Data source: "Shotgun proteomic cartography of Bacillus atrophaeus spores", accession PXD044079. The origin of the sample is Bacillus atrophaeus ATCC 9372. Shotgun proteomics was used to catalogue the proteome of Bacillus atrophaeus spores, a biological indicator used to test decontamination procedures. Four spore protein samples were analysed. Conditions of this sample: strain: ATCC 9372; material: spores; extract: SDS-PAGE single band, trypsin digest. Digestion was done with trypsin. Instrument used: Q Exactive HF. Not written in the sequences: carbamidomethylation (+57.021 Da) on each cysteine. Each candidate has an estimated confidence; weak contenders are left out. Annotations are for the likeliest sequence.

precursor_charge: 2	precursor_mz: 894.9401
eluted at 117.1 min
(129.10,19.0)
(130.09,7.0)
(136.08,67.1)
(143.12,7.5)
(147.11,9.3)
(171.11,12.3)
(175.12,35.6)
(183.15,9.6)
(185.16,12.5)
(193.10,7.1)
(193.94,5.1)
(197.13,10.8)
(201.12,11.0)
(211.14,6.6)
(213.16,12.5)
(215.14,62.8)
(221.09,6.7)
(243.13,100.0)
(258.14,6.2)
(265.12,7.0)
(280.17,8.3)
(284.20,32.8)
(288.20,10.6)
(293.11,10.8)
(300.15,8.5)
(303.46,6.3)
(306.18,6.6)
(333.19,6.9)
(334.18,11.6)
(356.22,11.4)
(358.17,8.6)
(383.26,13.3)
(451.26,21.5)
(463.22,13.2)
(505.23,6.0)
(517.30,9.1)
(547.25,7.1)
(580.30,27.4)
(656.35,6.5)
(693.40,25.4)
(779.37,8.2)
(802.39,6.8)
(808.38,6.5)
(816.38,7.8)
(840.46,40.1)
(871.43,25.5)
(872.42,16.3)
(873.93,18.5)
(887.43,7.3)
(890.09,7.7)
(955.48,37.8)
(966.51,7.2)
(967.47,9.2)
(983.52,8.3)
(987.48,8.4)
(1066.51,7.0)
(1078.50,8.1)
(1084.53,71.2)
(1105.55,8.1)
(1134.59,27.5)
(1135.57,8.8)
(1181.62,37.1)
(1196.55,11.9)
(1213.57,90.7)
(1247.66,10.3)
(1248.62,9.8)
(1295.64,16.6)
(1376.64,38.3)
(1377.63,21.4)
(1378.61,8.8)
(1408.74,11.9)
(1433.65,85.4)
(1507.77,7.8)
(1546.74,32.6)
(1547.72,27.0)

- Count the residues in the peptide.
  Residues: 14.

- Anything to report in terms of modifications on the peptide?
  None to report.

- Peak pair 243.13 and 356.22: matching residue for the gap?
  Gap: 113.09 | Match: leucine or isoleucine (L/I) | Residue mass: 113.08

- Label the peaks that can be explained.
  y_1 at 175.12 | y_2 at 288.20 | y_3 at 451.26 | y_4 at 580.30 | y_5 at 693.40 | y_6 at 840.46 | y_7 at 955.48 | y_8 at 1084.53 | y_9 at 1213.57 | y_10 at 1376.64 | y_11 at 1433.65 | y_12 at 1546.74 | b_2 at 243.13 | b_3 at 356.22 | y_8-H2O at 1066.51 | y_9-NH3 at 1196.55 | b_7-H2O at 816.38 | a_2 at 215.14 | internal LG-CO at 143.12 | internal LG at 171.11 | internal GY-CO at 193.10 | internal GY at 221.09 | internal YE-CO at 265.12 | internal YE at 293.11 | internal ELG at 300.15 | internal LGY at 334.18 | internal ELGY at 463.22 | internal EDFI at 505.23 | imm(Y) at 136.08

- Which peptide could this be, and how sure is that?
  LELGYEEDFIEYLR (0.99)

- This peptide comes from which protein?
  Nicotinate phosphoribosyltransferase (BATR1942_13725, A0ABM5M0H2), residues 78 to 91.

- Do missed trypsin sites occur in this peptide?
  No.